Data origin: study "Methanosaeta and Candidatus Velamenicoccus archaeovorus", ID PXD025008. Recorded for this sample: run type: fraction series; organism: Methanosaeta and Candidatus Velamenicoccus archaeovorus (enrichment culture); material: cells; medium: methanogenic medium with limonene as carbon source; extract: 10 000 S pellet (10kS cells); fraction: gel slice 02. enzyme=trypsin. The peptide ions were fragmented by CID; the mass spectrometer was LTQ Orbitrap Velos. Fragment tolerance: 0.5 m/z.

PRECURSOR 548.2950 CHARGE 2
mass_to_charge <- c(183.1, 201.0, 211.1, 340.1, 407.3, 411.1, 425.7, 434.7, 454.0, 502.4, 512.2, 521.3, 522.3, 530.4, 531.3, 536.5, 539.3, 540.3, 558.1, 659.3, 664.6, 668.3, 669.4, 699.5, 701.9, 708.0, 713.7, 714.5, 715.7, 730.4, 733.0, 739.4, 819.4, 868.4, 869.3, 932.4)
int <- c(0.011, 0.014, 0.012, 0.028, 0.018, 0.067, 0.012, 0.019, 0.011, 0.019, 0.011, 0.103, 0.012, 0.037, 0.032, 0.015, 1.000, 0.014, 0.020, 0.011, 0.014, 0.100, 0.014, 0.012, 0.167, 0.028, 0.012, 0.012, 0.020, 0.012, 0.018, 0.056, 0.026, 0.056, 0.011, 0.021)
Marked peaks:
- b3-NH3, 340.1
- y3, 407.3
- b4-NH3, 411.1
- y4, 521.3
- y4 isotope, 522.3
- prec-H2O^2+, 539.3
- b5-NH3, 558.1
- y5, 668.3
- y5 isotope, 669.4
- y6, 739.4
- b7-NH3, 819.4
- y7, 868.4
- y7 isotope, 869.3
- b8-NH3, 932.4
Interpretation: QVEAFNFLK (prob. 0.99)
Modifications: none
Molecular formula: C52H78N12O14
Intensity explained: 75%
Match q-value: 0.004
Neutral mass: 1094.575 Da